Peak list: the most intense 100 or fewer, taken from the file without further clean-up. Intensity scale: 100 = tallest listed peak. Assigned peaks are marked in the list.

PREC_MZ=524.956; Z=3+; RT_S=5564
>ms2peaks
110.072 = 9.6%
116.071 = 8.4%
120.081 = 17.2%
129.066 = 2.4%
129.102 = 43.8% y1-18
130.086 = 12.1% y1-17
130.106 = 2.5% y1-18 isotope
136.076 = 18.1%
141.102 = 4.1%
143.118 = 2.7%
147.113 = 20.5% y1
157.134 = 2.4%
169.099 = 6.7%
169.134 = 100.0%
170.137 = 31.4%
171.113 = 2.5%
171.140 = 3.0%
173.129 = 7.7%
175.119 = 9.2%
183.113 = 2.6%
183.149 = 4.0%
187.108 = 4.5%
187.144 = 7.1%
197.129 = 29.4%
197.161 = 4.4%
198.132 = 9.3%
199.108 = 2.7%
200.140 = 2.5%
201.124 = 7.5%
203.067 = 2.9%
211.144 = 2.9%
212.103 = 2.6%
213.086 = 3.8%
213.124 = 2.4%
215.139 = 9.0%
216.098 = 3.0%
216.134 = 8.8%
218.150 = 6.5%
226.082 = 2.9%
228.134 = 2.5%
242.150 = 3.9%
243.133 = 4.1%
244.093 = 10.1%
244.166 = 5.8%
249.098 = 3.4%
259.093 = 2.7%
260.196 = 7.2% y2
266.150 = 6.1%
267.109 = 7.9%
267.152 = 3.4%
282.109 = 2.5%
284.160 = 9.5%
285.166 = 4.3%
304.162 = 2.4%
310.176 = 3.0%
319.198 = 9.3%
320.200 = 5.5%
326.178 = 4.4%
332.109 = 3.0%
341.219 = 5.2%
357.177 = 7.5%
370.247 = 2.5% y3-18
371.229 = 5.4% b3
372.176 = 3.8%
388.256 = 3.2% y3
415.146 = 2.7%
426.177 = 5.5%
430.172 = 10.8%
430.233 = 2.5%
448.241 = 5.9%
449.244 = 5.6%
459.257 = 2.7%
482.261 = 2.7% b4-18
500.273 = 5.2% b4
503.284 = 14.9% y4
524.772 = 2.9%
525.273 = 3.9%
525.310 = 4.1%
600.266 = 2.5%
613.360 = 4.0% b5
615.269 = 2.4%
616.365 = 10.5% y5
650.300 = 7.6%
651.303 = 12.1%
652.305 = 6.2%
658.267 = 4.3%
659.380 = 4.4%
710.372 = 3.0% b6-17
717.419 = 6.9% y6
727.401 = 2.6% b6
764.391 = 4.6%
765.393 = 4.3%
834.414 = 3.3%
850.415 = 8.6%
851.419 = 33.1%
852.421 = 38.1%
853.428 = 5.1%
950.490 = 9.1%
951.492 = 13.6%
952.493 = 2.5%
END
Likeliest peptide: KIEELNETIDQLK
Estimated confidence: strong, 90%
Chemical formula: C68H117N17O25
Monoisotopic mass: 1571.8407 Da
Share of listed intensity explained: 18%
Protein match: Non-muscle myosin heavy chain II (nmy-2, Q22869)
Position in protein: 1214-1226
Organism: Caenorhabditis elegans
Residues the ladder does not order: K1-E3

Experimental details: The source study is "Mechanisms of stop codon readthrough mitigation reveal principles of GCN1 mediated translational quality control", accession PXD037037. Species in the dataset: Caenorhabditis elegans and Homo sapiens. Cleaved with trypsin. Spectra were recorded on Q Exactive HF using HCD fragmentation.